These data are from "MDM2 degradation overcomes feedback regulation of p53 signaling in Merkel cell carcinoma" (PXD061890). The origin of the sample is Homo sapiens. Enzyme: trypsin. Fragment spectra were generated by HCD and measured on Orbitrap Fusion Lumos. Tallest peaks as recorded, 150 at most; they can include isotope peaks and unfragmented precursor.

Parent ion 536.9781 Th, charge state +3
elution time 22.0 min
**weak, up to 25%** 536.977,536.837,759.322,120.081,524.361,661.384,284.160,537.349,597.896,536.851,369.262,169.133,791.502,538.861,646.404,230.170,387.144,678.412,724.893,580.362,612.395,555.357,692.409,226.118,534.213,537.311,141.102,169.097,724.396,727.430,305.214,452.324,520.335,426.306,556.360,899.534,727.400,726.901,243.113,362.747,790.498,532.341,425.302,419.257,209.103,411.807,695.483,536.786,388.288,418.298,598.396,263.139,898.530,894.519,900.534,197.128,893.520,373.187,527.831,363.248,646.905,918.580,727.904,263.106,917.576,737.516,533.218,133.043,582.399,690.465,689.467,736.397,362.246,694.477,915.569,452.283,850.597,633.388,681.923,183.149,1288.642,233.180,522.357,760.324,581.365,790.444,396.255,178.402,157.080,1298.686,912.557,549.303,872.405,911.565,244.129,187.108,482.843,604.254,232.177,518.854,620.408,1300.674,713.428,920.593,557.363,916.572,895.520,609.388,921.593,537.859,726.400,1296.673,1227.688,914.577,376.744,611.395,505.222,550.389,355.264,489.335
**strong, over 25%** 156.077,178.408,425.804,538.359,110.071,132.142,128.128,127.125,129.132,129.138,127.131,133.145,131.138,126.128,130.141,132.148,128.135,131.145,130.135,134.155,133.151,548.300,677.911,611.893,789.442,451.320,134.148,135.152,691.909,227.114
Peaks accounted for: y1 +H = 156.077, y2 +A = 227.114, y3 +C[+57.0215] = 387.144, y4 +F = 534.213, y6 +PQ = 759.322, y7 +L = 872.405, b1 +[+304.2071]-K[+304.2071] = 737.516, b1(2+) = 369.262, b2 +L = 850.597, b2(2+) = 425.804, b5(2+) +PQF = 611.893, b6(2+) +C[+57.0215] = 691.909, b7(2+) +A = 727.430, y2-18 = 209.103, precursor(3+) = 536.977, int(PQF) = 373.187, int(PQFC[+57.0215]) = 533.218, int(PQFC[+57.0215]A) = 604.254, imm(H) = 110.071, imm(F) = 120.081, imm(C(cam)) = 133.043, cleaved tag = 305.214, reporter ion = 126.128, reporter ion = 127.125, reporter ion = 127.131, reporter ion = 128.128, reporter ion = 128.135, reporter ion = 129.132, reporter ion = 129.138, reporter ion = 130.135, reporter ion = 130.141, reporter ion = 131.138, reporter ion = 131.145, reporter ion = 132.142, reporter ion = 132.148, reporter ion = 133.145, reporter ion = 133.151, reporter ion = 134.148, reporter ion = 134.155, reporter ion = 135.152, y1 13C = 157.080, b2(2+) 13C = 426.306, precursor(3+) 13C = 537.311, b5(2+) 13C = 612.395, b6(2+) 13C = 692.409, y6 13C = 760.324
Candidate: [+304.2071]-K[+304.2071]LPQFC[+57.0215]AH (near certain, 98%)
Formula: C61[13C]14H119N15[15N]4O17S | Theoretical neutral mass: 1607.9103 Da | Precursor error: +1.3 ppm | Backbone bonds with an ion: 6 of 7 | From protein: Nucleolar protein 9 (NOP9, Q86U38) | Location: 291-298 | Species: Homo sapiens